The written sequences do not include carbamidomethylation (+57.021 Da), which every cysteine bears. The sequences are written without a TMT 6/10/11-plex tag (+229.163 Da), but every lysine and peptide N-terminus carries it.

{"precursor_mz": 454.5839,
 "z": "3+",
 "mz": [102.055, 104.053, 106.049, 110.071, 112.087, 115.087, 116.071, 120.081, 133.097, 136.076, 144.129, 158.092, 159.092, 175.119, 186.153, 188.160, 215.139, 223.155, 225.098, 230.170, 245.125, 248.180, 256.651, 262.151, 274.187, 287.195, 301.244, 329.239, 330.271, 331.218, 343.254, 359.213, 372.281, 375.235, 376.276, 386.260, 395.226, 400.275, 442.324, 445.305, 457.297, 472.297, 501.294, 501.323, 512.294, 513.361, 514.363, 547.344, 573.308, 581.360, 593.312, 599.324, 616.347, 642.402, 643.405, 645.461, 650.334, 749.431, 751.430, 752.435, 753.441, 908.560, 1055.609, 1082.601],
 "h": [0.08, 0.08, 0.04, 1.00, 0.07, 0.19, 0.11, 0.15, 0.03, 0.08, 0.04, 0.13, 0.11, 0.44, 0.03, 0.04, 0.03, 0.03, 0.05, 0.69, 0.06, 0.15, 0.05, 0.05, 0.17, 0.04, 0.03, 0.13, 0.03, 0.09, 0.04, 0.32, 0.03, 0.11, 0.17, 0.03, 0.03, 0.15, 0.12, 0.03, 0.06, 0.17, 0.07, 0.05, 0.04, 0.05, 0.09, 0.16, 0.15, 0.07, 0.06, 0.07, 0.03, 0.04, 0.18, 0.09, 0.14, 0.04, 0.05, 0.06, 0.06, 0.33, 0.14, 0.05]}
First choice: EFSGLSHLSR (high, 99%)
Molecular formula: C57[13C]4H97N16[15N]O18 | Theoretical neutral mass: 1360.7302 Da | Mass error: -0.2 ppm | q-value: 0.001 | Precursor neutral mass: 1360.730 Da
Annotation: immonium H 110.071 | whole tag 230.170 | y1 175.119 | b1 359.213 | immonium F 120.081 | b4 650.334 | y1-NH3 158.092 | y3 375.235 | a1 331.218 | immonium E 102.055 | immonium R-NH3 112.087 | y5 599.324 | b3 593.312 | y2-NH3 245.125 | y4²⁺ 256.651 | y2 262.151 | y4 512.294

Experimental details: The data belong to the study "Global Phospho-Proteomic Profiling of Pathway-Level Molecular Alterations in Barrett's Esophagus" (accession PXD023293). The sample was taken from Homo sapiens. Recorded for this sample: material: esophageal biopsy; multiplexed: Barrett's esophagus, paired adjacent normal and non-Barrett's control biopsies. Proteins were subjected to digestion with trypsin. The instrument used was Q Exactive HF-X. Multiply charged fragments may be listed at their singly charged m/z, since the data were charge-deconvoluted.